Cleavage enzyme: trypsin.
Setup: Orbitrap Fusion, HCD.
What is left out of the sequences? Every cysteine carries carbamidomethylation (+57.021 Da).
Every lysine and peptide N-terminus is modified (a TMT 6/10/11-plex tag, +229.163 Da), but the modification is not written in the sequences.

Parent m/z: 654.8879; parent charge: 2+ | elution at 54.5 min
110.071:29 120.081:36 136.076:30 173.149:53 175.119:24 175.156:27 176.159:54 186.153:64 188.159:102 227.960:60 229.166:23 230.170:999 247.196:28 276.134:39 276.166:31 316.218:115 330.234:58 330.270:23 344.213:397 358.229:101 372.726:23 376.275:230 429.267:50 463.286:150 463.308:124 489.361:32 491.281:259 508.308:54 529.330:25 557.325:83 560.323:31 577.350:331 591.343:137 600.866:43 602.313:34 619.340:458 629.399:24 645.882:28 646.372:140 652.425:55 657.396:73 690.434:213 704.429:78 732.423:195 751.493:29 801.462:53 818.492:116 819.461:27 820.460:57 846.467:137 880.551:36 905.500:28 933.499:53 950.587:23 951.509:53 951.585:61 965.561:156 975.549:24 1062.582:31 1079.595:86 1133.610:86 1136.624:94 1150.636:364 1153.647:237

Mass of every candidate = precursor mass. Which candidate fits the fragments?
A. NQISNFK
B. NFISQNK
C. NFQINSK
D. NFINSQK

It's C: NFQINSK. Ion matches (b and y): 4 for A, 7 for B, 12 for C and 6 for D.

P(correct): 99%
Ion assignments: y1 +K = 376.275, y2 +S = 463.308, y3 +N = 577.350, y4 +I = 690.434, y5 +Q = 818.492, y6 +F = 965.561, b1 +N = 344.213, b2 +F = 491.281, b3 +Q = 619.340, b4 +I = 732.423, b5 +N = 846.467, b6 +S = 933.499, y3-17 = 560.323, y5-17 = 801.462, b3-17 = 602.313, a1 = 316.218, a2 = 463.286, a3 = 591.343, a4 = 704.429, a6 = 905.500, prec-18(2+) = 645.882, prec-17(2+) = 646.372, internal-FQ = 276.134, imm F = 120.081, cleaved tag = 230.170